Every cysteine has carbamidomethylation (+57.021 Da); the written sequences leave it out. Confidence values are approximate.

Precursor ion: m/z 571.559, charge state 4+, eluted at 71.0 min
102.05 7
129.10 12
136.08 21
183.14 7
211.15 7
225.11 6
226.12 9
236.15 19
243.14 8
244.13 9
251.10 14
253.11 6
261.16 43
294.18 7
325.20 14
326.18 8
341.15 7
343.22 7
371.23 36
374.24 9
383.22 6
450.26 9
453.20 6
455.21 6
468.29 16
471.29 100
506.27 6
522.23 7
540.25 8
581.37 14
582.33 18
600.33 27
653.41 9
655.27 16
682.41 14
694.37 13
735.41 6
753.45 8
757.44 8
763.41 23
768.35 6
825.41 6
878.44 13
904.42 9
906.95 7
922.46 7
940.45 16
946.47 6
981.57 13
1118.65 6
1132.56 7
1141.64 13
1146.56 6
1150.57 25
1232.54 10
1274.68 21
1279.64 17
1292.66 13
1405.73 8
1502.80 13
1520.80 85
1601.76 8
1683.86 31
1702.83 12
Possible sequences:
1. KIEPITALDHSSIDYEPINK: 0.99
PTMs: none | Chemical formula: C102H163N25O34 | Calculated mass: 2282.1794 Da | Share of listed intensity explained: 63% | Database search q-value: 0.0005 | Stretches of unproven order: K1-E3, L8-D9, H10-S12, N19-K20
Peak assignments:
E immonium: 102.05
Y immonium: 136.08
y4++: 236.15
y2-NH3: 244.13
y2: 261.16
b3: 371.23
y3: 374.24
b4: 468.29
y4: 471.29
b5: 581.37
y5-H2O: 582.33
y5: 600.33
b6: 682.41
b7: 753.45
y6: 763.41
y7: 878.44
b16++: 906.95
b17-H2O++: 946.47
b9: 981.57
b12-H2O: 1274.68
b12: 1292.66
b14-H2O: 1502.80
b14: 1520.80
y14: 1601.76
b15: 1683.86
y15: 1702.83

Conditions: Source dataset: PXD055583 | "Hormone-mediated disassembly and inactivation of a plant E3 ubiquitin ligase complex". Sample species: Arabidopsis thaliana. Proteolysis: trypsin. Instrument | TripleTOF 5600.